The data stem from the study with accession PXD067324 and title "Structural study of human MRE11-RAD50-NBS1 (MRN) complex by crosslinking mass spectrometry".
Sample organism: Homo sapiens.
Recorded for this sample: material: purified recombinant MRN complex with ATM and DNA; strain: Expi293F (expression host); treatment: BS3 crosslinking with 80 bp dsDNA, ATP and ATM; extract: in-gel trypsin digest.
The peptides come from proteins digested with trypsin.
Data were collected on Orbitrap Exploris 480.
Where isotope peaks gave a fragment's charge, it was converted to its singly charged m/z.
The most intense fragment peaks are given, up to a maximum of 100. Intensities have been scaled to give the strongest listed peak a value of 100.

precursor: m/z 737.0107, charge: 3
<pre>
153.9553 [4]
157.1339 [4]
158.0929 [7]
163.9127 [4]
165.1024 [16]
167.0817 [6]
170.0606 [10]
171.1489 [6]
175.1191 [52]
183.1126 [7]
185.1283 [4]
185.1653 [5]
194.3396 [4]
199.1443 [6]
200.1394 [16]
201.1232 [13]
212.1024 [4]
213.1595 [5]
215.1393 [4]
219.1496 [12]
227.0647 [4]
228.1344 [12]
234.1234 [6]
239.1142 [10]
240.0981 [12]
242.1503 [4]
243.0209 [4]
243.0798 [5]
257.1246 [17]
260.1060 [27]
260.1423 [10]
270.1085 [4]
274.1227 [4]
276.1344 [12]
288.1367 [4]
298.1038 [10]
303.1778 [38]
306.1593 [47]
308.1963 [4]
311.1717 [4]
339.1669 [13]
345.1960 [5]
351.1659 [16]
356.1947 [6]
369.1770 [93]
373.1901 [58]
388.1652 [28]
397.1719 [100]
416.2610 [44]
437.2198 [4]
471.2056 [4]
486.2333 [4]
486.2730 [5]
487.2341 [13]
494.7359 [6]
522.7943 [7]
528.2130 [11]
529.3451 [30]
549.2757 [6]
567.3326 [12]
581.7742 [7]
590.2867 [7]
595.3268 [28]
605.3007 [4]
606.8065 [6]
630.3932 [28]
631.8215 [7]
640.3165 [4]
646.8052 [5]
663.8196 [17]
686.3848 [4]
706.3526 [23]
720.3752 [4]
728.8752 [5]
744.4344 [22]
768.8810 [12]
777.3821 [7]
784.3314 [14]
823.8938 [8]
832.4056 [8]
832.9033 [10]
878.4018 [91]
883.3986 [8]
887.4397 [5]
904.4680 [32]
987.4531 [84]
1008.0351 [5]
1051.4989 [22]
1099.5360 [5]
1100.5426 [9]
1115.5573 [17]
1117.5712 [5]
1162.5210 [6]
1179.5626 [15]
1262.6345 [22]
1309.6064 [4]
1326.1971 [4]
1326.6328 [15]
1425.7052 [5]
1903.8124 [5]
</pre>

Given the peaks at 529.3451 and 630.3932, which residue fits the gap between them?
The residue matching the gap of 101.0481 is threonine (T), residue mass 101.0477.

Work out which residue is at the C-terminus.
R, that is, arginine.

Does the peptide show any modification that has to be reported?
Yes, it is modified: cyclisation to pyroglutamate on the N-terminus, oxidation on M11 and carbamidomethylation on C12.

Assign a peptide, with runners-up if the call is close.
* (pyro)-QDAVMQQVFQM(ox)C(cam)NTLLQR: 99%

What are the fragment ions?
- b4, 397.1719
- a4, 369.1770
- y1, 175.1191
- y3, 416.2610
- y2, 303.1778
- y7, 904.4680
- y4, 529.3451
- y5, 630.3932
- int. MQQ, 388.1652
- y8, 1051.4989
- y10-CH4SO, 1262.6345
- y6, 744.4344
- y10 2+, 663.8196
- y9-CH4SO, 1115.5573
- y10, 1326.6328
- y9, 1179.5626
- b7, 784.3314
- int. VMQQ, 487.2341
- b5, 528.2130
- b3, 298.1038
- y13-NH3 2+, 832.9033
- b8, 883.3986
- y13-H2O 2+, 832.4056
- y12 2+, 777.3821
- y10-CH4SO 2+, 631.8215
- y9-NH3 2+, 581.7742
- y1-NH3, 158.0929
- y9 2+, 590.2867
- int. QQV, 356.1947
- y7-NH3, 887.4397
- y11, 1425.7052
- y10-NH3, 1309.6064
- a3, 270.1085
- b2, 227.0647

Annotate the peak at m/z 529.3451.
You are looking at y4 at m/z 529.3451, which corresponds to the last 4 residues (LLQR), charge 1+.

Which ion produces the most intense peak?
Peak m/z 397.1719 -> b4: the first 4 residues (QDAV), charge 1+.

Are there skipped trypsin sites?
Count: 0.

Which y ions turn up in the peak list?
y1, y2, y3, y4, y5, y6, y7, y8, y9, y10, y11 and y12.